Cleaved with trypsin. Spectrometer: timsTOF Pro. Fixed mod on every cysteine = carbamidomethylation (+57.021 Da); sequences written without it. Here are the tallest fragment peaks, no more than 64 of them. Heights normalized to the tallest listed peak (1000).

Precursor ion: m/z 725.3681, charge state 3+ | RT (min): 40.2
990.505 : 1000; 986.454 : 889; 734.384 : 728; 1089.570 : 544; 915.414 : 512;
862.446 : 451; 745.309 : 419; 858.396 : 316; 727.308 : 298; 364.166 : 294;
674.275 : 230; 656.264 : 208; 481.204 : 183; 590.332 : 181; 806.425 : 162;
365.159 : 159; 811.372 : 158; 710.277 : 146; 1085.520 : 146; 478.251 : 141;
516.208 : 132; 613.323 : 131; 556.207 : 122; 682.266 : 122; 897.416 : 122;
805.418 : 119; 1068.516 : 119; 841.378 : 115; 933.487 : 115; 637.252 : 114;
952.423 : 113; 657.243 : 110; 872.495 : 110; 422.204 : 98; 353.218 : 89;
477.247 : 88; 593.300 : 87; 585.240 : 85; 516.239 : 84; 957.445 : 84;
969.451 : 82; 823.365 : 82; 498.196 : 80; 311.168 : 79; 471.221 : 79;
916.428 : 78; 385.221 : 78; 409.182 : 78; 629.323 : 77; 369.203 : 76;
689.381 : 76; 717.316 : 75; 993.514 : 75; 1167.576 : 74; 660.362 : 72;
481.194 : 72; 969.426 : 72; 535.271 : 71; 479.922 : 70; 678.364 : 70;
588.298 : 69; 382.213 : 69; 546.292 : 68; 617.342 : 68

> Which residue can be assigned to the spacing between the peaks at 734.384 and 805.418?
The gap equals 71.034 and corresponds to alanine (A), which has a residue mass of 71.037.

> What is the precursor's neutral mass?
With 1.00728 as the proton mass, (m/z − 1.00728) × 3 = 2173.082 Da.

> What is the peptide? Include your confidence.
NDQGTGTAIGAVVGAGAGSLIGCK 99%

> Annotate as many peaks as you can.
y3 = 364.166, y4 = 477.247, b5-H2O = 498.196, b5 = 516.208, b6-NH3 = 556.207, y5 = 590.332, b7-H2O = 656.264, b7-NH3 = 657.243, b7 = 674.275, a8 = 717.316, b8-H2O = 727.308, y7 = 734.384, b8 = 745.309, y8 = 805.418, b9-NH3 = 841.378, b9 = 858.396, y9 = 862.446, b10-H2O = 897.416, b10 = 915.414, y10 = 933.487, b11-NH3 = 969.426, b11 = 986.454, y11 = 990.505, b12 = 1085.520, y12 = 1089.570, b13-NH3 = 1167.576

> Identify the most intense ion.
For m/z 990.505, the assignment is y11: the last 11 residues (GAGAGSLIGCK), charge 1+.

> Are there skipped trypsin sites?
None present.

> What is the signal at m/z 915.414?
Ion: b10. m/z: 915.414. Corresponds to the first 10 residues (NDQGTGTAIG), charge 1+.